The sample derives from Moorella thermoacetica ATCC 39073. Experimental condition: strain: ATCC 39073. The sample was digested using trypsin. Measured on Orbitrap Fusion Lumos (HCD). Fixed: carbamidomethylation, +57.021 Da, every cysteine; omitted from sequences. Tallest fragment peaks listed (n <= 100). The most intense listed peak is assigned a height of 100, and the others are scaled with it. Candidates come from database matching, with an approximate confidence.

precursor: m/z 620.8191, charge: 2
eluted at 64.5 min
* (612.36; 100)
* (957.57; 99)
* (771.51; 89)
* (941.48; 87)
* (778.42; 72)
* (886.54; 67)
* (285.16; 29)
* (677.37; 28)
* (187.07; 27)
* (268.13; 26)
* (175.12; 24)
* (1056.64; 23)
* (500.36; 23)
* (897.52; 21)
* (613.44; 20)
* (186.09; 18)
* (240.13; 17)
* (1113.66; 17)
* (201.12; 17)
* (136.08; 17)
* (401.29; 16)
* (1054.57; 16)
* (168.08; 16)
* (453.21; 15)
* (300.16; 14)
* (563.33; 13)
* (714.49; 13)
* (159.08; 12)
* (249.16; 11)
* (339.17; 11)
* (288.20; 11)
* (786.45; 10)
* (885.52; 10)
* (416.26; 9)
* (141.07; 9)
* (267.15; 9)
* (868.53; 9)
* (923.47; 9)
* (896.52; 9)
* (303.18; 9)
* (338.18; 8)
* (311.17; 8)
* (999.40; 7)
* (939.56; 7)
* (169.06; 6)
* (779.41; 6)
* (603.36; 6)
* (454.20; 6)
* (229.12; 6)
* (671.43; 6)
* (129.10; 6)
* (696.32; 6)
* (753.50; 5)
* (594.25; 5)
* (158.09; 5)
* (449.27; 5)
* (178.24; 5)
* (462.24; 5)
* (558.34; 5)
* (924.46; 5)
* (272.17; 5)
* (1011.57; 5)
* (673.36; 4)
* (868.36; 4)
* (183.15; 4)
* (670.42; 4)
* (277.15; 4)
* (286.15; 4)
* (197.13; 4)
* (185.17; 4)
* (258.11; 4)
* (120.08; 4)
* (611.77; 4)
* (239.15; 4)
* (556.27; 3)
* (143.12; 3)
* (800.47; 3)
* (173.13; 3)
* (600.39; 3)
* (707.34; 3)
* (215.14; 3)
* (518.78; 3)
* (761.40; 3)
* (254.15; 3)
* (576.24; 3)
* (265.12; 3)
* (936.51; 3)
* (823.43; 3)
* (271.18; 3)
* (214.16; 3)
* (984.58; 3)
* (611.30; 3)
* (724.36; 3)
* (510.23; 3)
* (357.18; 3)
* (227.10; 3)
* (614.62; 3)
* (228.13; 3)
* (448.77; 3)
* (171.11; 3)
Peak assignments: y1 (175.12), y2 (303.18), y3 (416.26), y4 (563.33), y5 (677.37), y6 (778.42), y7 (941.48), y8 (1054.57), b2 (187.07), b3 (300.16), y1-17 (158.09), y6-17 (761.40), y7-18 (923.47), y7-17 (924.46), y7-18(2+) (462.24), y8-18(2+) (518.78), b2-18 (169.06), a2 (159.08), imm(F) (120.08), imm(Y) (136.08)
Potential peptides:
1) GEIYTNFIQR (99%)
Modifications: none
Molecular formula: C56H85N15O17
Monoisotopic mass: 1239.6248 Da
Error: -0.9 ppm
Order not fixed by the main ion series: G1-E2
Likely interfering peptide: QGVADGTIVILR [z=2] - b2 (186.09), b3 (285.16), y2 (288.20), y3 (401.29), y4 (500.36), y5 (613.44), y6 (714.49), y7 (771.51), y8 (886.54), y9 (957.57), y10 (1056.64), y11 (1113.66)